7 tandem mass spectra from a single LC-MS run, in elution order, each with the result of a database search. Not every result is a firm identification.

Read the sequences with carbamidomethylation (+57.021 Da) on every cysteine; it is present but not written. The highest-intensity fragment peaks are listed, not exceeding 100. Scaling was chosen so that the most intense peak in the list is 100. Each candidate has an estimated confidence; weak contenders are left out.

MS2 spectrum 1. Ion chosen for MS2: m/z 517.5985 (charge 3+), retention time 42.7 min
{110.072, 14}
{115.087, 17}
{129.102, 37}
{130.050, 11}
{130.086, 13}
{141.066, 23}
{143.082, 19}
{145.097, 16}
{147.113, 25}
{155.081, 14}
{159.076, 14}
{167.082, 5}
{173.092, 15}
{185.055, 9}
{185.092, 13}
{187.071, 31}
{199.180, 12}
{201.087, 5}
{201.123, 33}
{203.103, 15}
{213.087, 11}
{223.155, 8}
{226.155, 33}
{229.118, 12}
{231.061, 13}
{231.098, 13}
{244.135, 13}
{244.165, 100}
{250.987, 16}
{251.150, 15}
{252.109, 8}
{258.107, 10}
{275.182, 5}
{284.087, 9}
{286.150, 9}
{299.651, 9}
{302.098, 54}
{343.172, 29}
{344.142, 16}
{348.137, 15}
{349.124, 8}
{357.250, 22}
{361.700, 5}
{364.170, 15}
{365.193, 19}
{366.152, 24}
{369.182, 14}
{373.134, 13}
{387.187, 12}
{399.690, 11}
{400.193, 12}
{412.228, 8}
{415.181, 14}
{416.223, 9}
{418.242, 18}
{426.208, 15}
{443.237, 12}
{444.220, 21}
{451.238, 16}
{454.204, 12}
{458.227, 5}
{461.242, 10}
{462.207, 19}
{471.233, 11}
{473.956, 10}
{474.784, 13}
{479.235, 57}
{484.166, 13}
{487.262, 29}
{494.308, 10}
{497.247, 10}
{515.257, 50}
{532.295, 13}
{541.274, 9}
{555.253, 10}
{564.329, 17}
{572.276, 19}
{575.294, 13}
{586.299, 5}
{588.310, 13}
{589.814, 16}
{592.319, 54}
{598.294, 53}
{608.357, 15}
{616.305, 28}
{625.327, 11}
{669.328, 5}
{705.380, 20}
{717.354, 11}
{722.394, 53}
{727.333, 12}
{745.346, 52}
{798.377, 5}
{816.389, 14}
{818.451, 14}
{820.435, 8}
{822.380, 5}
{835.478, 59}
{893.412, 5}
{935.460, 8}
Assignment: TEAADDIINNHLPK
Confidence: near certain
Calculated monoisotopic mass: 1549.7736 Da | From protein: Probable imidazolonepropionase (AMDHD1, Q96NU7) | Residues: 201-214 | Taxon: Homo sapiens
Annotation:
- y2, 244.17
- y7, 835.48
- internal INNH, 479.24
- internal ADD, 302.10
- y6, 722.39
- y1-H2O, 129.10
- y2-H2O, 226.16
- y1, 147.11
- internal NNH, 366.15
- y3, 357.25
- internal NHL, 365.19
- y7^2, 418.24
- y10^2, 589.81
- internal DDI, 344.14
- y5, 608.36
- a2, 203.10
- y7-NH3, 818.45
- internal ADDI, 415.18
- imm H, 110.07
- internal AADD, 373.13
- y9^2, 532.30
- b2, 231.10
- y8^2, 474.78
- y1-NH3, 130.09
- b2-H2O, 213.09
- y11^2, 625.33
- internal AAD, 258.11
- y4, 494.31
- y6^2, 361.70

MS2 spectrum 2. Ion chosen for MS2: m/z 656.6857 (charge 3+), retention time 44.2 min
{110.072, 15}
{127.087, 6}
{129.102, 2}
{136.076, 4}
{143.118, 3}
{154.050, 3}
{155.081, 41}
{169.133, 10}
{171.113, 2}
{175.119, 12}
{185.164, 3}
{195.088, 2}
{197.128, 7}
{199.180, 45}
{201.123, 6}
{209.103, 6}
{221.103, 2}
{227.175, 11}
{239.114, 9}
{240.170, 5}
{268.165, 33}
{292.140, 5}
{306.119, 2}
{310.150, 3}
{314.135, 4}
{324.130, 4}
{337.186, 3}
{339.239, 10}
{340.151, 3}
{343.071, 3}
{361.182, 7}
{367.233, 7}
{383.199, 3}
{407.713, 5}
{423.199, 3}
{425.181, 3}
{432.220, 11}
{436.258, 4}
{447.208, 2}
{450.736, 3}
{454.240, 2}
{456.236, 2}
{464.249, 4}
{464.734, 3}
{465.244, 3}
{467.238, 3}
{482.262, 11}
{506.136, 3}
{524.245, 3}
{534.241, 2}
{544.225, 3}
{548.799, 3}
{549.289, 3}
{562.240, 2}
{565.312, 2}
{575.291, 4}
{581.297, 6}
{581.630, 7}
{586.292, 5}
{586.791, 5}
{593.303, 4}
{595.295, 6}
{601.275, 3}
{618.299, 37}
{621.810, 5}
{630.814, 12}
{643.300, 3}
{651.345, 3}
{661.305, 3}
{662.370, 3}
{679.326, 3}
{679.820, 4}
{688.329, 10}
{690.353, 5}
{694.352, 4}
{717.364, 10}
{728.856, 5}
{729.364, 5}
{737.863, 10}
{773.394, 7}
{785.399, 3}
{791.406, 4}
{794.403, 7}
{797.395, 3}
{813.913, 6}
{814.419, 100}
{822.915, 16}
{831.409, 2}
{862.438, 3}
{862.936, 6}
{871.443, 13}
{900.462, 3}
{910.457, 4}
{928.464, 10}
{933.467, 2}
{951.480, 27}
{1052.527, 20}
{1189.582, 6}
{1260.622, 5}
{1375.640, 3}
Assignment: ILPGLVDAHTHPVWAGER
Confidence: near certain
Calculated monoisotopic mass: 1967.0377 Da | From protein: Probable imidazolonepropionase (AMDHD1, Q96NU7) | Residues: 79-96 | Taxon: Homo sapiens
Annotation:
- y7, 814.42
- a2, 199.18
- internal PG, 155.08
- y5, 618.30
- internal LPG, 268.17
- y8, 951.48
- y9, 1052.53
- y15^2, 822.92
- imm H, 110.07
- y16^2, 871.44
- y1, 175.12
- y11^2, 630.81
- internal PGLVD, 482.26
- y4, 432.22
- b2, 227.18
- y6, 717.36
- y13^2, 737.86
- internal PV-CO, 169.13
- y12^2, 688.33
- internal HT, 239.11
- internal PV, 197.13
- y14^2, 794.40
- y16^3+i, 581.63
- internal PGLV, 367.23
- y3, 361.18
- internal AH, 209.10
- y10, 1189.58
- y16^3, 581.30
- y16-NH3^2, 862.94
- y10^2, 595.30
- y15-H2O^2, 813.91
- internal PG-CO, 127.09
- y7^2, 407.71
- y13-H2O^2+i, 729.36
- y11-H2O^2, 621.81
- y10-H2O^2+i, 586.79
- internal AHT-H2O, 292.14
- y10-H2O^2, 586.29
- y13-H2O^2, 728.86
- y11, 1260.62
- internal DAH, 324.13
- y12-NH3^2, 679.82
- internal DAHT, 425.18
- y16-H2O^2, 862.44
- y12, 1375.64
- internal VDAH, 423.20
- y12-H2O^2, 679.33
- internal AHT, 310.15
- y7-NH3, 797.40
- internal GL-CO, 143.12
- y8-H2O^2, 467.24
- y5-NH3, 601.28
- y14-H2O^2, 785.40
- internal HT-H2O, 221.10
- internal AHTH, 447.21
- y8-H2O, 933.47
- internal GL, 171.11

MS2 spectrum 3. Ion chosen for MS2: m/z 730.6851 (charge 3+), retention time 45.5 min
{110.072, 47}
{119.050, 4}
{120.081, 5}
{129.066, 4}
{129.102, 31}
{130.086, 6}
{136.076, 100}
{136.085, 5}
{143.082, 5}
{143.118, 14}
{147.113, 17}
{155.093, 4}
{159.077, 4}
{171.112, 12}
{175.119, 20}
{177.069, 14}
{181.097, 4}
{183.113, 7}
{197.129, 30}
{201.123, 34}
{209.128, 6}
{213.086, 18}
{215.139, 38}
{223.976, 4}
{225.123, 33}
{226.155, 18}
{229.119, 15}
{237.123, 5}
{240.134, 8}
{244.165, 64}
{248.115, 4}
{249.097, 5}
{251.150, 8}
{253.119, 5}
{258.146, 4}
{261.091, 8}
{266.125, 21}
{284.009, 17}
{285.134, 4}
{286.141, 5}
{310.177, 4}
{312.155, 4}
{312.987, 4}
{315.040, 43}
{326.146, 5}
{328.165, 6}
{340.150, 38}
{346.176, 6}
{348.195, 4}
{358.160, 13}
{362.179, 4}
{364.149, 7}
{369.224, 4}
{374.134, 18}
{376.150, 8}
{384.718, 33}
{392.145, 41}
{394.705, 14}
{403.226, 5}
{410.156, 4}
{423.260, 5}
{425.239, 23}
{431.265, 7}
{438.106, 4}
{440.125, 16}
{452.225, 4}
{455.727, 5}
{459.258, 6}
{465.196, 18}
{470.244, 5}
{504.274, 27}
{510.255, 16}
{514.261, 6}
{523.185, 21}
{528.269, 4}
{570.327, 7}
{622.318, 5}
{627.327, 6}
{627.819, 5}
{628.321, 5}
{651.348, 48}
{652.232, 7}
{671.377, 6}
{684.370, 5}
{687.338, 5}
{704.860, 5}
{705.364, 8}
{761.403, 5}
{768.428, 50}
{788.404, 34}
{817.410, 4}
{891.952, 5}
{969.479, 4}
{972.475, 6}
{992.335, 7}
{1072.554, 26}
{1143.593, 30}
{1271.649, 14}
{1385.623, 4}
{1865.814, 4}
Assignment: GATYM(ox)EIHQAGGGIHFTVER
Confidence: near certain
Calculated monoisotopic mass: 2189.0324 Da | From protein: Probable imidazolonepropionase (AMDHD1, Q96NU7) | Residues: 106-125 | Taxon: Homo sapiens
Annotation:
- imm Y, 136.08
- y5, 651.35
- imm H, 110.07
- y6, 788.40
- y11, 1143.59
- y4, 504.27
- y10, 1072.55
- y1, 175.12
- y6^2, 394.71
- y12, 1271.65
- y13^2+i, 705.36
- y12-H2O^2, 627.33
- y12-NH3^2+i, 628.32
- y13^2, 704.86
- y3, 403.23
- imm F, 120.08
- y12-NH3^2, 627.82
- y14^2, 761.40
- b2, 129.07
- b14-NH3, 1385.62
- y15-NH3^2, 817.41
- y10-NH3^2, 528.27

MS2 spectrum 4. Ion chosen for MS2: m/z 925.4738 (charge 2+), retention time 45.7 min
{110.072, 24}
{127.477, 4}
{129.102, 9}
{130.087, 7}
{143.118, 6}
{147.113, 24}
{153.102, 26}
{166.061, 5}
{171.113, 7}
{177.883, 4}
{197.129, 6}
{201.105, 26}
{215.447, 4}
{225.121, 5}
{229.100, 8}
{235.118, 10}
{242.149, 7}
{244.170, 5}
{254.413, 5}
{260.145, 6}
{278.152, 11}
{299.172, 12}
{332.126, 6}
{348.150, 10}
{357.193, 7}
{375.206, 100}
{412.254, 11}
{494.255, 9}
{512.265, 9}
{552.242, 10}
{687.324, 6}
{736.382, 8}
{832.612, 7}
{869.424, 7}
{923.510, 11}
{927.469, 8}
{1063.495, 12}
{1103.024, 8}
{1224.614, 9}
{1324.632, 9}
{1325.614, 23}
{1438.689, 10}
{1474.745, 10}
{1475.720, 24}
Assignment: IGLQINFHGDELHPMK selected as M+1
Confidence: likely
Other possibilities: IGLQIN(deam)FHGDELHPMK [long shot]
Deamidation and a 13C precursor both add about 1 Da.
From protein: Probable imidazolonepropionase (AMDHD1, Q96NU7) | Residues: 253-268 | Taxon: Homo sapiens
Annotation for the leading candidate:
- y3, 375.21
- internal PM-CO, 201.11
- b2-H2O, 153.10
- imm H, 110.07
- y1, 147.11
- y9, 1063.50
- internal GLQ, 299.17
- b4, 412.25
- y2, 278.15
- b8, 923.51
- internal HP, 235.12
- b13, 1474.75
- y4, 512.27
- y1-H2O, 129.10
- y4-H2O, 494.26
- internal PM, 229.10
- y6-H2O, 736.38
- b2, 171.11
- y3-H2O, 357.19
- y1-NH3, 130.09
- internal LQ, 242.15
- y7, 869.42
- a2, 143.12
- y2-H2O, 260.15

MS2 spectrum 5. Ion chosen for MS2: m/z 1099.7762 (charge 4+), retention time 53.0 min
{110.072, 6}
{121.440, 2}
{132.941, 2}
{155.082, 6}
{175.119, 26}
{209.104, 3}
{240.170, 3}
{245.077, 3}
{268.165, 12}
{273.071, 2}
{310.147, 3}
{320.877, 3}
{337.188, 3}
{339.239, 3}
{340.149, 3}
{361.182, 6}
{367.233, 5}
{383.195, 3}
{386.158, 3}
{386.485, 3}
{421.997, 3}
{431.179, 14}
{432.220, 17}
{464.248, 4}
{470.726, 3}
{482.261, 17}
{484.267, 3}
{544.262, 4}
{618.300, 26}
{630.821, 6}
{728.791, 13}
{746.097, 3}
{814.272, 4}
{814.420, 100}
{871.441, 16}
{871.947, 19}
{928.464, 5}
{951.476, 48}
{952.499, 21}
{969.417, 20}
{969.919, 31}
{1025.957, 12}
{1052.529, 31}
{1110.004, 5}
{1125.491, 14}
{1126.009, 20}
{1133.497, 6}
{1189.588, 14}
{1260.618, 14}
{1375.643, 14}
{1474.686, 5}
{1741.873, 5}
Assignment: (carb)-IQRQFSGETFEEIIDCSGKCILPGLVDAHTHPVWAGER
Confidence: very likely
Calculated monoisotopic mass: 4395.1165 Da | From protein: Probable imidazolonepropionase (AMDHD1, Q96NU7) | Residues: 59-96 | Taxon: Homo sapiens
Annotation:
- y7, 814.42
- y8, 951.48
- y9, 1052.53
- y5, 618.30
- y1, 175.12
- y16^2+i, 871.95
- internal PGLVD, 482.26
- y4, 432.22
- y16^2, 871.44
- y12, 1375.64
- y10, 1189.59
- y11, 1260.62
- internal LPG, 268.17
- internal PG, 155.08
- imm H, 110.07
- y3, 361.18
- y11^2, 630.82
- y16, 1741.87
- internal PGLV, 367.23
- internal AH, 209.10

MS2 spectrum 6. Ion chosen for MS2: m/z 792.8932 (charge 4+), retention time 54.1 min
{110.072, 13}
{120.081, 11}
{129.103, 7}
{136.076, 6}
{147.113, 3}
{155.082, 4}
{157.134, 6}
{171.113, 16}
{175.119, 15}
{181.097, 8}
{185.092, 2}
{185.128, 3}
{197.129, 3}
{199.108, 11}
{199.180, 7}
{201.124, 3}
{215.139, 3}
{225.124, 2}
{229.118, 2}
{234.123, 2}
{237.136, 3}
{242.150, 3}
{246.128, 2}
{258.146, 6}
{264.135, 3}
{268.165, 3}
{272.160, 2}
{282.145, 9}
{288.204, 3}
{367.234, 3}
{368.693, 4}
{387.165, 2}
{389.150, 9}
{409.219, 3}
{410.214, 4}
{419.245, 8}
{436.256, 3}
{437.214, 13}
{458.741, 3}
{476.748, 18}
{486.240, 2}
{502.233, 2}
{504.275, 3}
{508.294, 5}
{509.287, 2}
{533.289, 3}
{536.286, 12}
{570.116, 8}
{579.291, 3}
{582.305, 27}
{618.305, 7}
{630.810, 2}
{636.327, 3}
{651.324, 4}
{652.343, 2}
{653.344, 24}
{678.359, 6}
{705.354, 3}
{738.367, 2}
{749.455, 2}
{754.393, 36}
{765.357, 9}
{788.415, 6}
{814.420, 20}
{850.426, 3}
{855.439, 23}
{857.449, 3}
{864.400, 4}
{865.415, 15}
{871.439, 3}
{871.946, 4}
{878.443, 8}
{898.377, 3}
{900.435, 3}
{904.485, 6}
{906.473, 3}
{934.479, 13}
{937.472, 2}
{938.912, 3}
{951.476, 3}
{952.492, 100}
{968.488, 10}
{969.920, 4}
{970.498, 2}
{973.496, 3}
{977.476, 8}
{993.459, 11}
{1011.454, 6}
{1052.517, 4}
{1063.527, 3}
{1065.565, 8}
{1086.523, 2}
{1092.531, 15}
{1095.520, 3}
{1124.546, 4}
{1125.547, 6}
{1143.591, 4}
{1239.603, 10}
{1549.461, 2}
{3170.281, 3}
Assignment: EEVSDEGIVAMATARCSAILLPTTAYMLR
Confidence: very likely
Calculated monoisotopic mass: 3167.5665 Da | From protein: Probable imidazolonepropionase (AMDHD1, Q96NU7) | Residues: 285-313 | Taxon: Homo sapiens
Annotation:
- y8, 952.49
- y6, 754.39
- y4, 582.31
- y5, 653.34
- y7, 855.44
- y8^2, 476.75
- internal GI, 171.11
- y1, 175.12
- y8-H2O, 934.48
- internal PT, 199.11
- y3, 419.25
- y9, 1065.57
- internal PT-H2O, 181.10
- internal AI-CO, 157.13
- imm Y, 136.08
- b10-H2O, 1011.45
- b20^2, 1052.52
- y6-H2O^2, 368.69
- internal AI, 185.13
- y2, 288.20
- y9^2, 533.29
- internal EV-CO, 201.12
- y5-NH3, 636.33
- internal EV, 229.12
- internal SAI, 272.16

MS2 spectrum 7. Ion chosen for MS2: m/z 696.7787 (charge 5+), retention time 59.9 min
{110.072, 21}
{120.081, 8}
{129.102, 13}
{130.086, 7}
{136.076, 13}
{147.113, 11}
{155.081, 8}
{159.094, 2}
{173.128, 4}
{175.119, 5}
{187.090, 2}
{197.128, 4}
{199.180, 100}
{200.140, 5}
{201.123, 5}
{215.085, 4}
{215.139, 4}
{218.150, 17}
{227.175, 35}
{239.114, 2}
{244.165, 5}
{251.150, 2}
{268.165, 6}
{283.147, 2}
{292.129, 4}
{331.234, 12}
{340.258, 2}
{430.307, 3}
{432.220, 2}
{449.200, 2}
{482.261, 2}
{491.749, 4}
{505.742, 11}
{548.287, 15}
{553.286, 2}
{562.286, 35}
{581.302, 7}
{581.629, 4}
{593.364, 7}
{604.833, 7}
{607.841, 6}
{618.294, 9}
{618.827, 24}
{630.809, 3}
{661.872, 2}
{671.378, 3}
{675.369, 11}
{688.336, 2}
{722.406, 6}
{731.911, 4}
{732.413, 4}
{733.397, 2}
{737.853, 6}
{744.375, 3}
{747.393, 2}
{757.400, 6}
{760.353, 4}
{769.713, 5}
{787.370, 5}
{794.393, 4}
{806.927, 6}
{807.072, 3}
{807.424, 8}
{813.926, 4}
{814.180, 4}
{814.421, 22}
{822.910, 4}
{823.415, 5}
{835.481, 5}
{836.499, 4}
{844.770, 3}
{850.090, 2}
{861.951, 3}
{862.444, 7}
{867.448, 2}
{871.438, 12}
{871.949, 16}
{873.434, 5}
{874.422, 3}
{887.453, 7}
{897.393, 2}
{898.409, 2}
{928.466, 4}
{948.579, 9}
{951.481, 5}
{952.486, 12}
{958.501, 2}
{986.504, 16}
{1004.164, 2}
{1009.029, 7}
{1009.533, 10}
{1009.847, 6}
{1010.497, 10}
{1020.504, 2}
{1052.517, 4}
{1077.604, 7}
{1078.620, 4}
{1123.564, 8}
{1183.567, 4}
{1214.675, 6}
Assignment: LIIINSSRWEHLIYQFGGHHELIEYVIAK selected as M+1
Confidence: very likely
Calculated monoisotopic mass: 3477.8561 Da | From protein: Probable imidazolonepropionase (AMDHD1, Q96NU7) | Residues: 391-419 | Taxon: Homo sapiens
Annotation:
- a2, 199.18
- b2, 227.18
- imm H, 110.07
- y2, 218.15
- y1-H2O, 129.10
- imm Y, 136.08
- y16^2, 952.49
- y3, 331.23
- y1, 147.11
- b11^2, 675.37
- y17^2+i, 1009.53
- y8, 948.58
- imm F, 120.08
- y14^2+i, 807.42
- y15-NH3^2, 862.44
- y5, 593.36
- y1-NH3, 130.09
- y17^2, 1009.03
- y10^2, 607.84
- y10, 1214.68
- y14^2, 806.93
- y6, 722.41
- y2-NH3, 201.12
- y2-H2O, 200.14
- b12^2+i, 732.41
- b12^2, 731.91
- internal YQ, 292.13
- y15-H2O^2, 861.95
- b3, 340.26
- imm W, 159.09
- y13^2, 733.40
- internal HL, 251.15

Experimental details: Source organism: Homo sapiens. The fragmentation method was HCD.